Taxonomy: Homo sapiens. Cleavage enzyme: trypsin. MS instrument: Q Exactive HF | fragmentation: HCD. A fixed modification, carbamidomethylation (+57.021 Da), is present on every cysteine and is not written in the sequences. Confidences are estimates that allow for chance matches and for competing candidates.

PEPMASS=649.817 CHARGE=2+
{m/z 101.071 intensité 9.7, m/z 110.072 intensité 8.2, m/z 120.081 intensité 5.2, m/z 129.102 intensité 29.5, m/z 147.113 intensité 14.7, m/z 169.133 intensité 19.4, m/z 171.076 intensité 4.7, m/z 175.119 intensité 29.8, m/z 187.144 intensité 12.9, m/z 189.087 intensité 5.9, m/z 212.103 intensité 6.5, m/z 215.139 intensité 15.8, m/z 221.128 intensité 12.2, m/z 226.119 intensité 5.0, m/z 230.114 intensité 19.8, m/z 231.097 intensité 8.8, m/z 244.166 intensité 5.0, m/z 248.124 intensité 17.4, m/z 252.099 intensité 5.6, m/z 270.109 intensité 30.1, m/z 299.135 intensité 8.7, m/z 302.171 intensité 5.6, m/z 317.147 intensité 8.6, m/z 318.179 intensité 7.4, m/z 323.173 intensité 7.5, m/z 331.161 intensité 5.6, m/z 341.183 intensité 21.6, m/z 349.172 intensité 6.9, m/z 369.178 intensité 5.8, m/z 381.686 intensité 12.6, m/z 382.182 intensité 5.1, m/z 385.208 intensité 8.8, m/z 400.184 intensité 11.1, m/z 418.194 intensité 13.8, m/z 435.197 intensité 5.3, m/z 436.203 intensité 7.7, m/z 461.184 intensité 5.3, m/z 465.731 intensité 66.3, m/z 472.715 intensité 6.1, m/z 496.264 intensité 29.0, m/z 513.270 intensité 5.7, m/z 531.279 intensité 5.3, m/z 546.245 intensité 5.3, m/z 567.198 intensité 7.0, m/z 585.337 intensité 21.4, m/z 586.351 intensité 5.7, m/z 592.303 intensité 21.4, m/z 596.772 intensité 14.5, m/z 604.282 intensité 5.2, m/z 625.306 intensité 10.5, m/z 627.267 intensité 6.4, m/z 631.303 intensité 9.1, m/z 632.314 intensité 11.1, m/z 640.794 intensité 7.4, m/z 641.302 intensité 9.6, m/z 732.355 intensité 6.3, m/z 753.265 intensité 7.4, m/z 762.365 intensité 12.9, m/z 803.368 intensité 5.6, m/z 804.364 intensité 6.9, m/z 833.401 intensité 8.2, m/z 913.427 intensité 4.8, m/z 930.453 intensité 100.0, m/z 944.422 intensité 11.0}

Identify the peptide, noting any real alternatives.
DGPVPAHEPSHR (99%)

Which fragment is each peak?
y8 930.453, y8^2 465.731, b3 270.109, y1 175.119, y4 496.264, a4 341.183, y11^2 592.303, y6 762.365, y6^2 381.686, y5 625.306, p-NH3^2 641.302, y7 833.401, immonium H 110.072, b4 369.178, b8 803.368, b3-H2O 252.099, internal-PAHE 435.197, y3-NH3 382.182, y8-NH3 913.427

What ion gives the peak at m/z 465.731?
m/z: 465.731 | Ion: y8^2 | Description: the last 8 residues (PAHEPSHR), charge 2+